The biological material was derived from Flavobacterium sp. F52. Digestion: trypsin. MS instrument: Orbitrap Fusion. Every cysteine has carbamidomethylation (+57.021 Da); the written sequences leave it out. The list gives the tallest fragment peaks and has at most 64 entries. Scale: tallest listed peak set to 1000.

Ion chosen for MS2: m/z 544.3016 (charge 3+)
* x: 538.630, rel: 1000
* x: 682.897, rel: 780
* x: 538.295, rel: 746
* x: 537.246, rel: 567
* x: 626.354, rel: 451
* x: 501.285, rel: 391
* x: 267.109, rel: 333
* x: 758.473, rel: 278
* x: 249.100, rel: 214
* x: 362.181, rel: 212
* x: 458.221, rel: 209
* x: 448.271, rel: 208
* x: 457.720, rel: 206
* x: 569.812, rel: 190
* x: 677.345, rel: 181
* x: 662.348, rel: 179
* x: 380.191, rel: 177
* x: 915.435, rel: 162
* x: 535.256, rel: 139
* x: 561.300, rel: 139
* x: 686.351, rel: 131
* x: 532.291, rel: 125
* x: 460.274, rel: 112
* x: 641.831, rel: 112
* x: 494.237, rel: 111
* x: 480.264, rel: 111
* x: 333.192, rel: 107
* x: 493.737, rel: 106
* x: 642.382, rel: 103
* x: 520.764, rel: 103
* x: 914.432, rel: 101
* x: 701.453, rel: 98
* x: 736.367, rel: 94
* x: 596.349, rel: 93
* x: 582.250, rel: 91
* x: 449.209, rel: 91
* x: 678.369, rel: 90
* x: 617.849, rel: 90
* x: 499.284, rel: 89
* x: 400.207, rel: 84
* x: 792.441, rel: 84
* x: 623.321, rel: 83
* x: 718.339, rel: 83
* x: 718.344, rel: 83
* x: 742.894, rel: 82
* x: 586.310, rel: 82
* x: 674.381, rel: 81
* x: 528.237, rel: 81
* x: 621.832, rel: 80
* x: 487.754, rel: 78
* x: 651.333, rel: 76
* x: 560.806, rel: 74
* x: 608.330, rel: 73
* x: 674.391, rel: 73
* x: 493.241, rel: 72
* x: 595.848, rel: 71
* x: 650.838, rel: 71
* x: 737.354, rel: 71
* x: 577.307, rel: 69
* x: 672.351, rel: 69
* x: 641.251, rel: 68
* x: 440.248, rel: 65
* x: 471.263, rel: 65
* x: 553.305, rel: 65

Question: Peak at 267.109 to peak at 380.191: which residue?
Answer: With a residue mass of 113.084, leucine or isoleucine (L/I) matches the gap of 113.082.

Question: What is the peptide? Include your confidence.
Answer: EHLLQDHGKLEAIK 0.99

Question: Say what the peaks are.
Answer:
460.274 y4
701.453 y6
758.473 y7
448.271 y8^2
569.812 y10^2
626.354 y11^2
682.897 y12^2
501.285 y13^3
267.109 b2
380.191 b3
586.310 b10^2
650.838 b11^2
686.351 b12^2
742.894 b13^2
560.806 y10-H2O^2
561.300 y10-NH3^2
674.381 y12-NH3^2
249.100 b2-H2O
362.181 b3-H2O
718.344 b6-H2O
520.764 b9-H2O^2
577.307 b10-H2O^2
641.831 b11-H2O^2
677.345 b12-H2O^2
538.295 parent-H2O^3
538.630 parent-NH3^3
494.237 internal-LQDH